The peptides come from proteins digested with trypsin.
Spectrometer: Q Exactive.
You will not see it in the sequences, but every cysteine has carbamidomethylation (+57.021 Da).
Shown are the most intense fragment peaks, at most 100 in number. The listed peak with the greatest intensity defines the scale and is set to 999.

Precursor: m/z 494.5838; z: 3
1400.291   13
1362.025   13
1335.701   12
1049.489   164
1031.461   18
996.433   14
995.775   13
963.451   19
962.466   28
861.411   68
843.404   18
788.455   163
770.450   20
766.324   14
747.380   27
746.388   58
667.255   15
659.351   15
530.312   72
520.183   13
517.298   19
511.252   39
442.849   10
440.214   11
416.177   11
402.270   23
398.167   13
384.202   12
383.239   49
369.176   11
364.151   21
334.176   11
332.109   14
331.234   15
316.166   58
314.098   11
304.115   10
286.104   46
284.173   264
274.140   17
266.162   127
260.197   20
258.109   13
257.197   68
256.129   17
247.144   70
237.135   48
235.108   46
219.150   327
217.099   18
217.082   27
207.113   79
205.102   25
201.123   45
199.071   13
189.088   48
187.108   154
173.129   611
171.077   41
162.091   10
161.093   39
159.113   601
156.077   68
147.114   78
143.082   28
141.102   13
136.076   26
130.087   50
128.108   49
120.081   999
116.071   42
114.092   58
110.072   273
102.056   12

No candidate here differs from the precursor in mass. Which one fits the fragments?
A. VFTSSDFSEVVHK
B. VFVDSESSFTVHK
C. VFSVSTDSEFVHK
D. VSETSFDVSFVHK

C, namely VFSVSTDSEFVHK. The number of matched b and y ions is 4 for A, 5 for B, 11 for C and 6 for D.

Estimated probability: 99%
Explained peaks: 147.114 = y1, 284.173 = y2, 383.239 = y3, 530.312 = y4, 659.351 = y5, 746.388 = y6, 861.411 = y7, 962.466 = y8, 1049.489 = y9, 247.144 = b2, 334.176 = b3, 130.087 = y1-NH3, 266.162 = y2-H2O, 843.404 = y7-H2O, 316.166 = b3-H2O, 219.150 = a2, 159.113 = int(SV-CO), 161.093 = int(ST-CO), 171.077 = int(ST-H2O), 187.108 = int(SV), 189.088 = int(ST), 199.071 = int(TD-H2O), 207.113 = int(FS-CO), 217.082 = int(TD), 217.099 = int(FS-H2O), 235.108 = int(FS), 237.135 = int(VH), 256.129 = int(SVS-H2O), 274.140 = int(SVS), 286.104 = int(STD-H2O), 304.115 = int(STD), 314.098 = int(DSE-H2O), 332.109 = int(DSE), 364.151 = int(SEF), 384.202 = int(FVH), 102.056 = Imm-E, 110.072 = Imm-H, 120.081 = Imm-F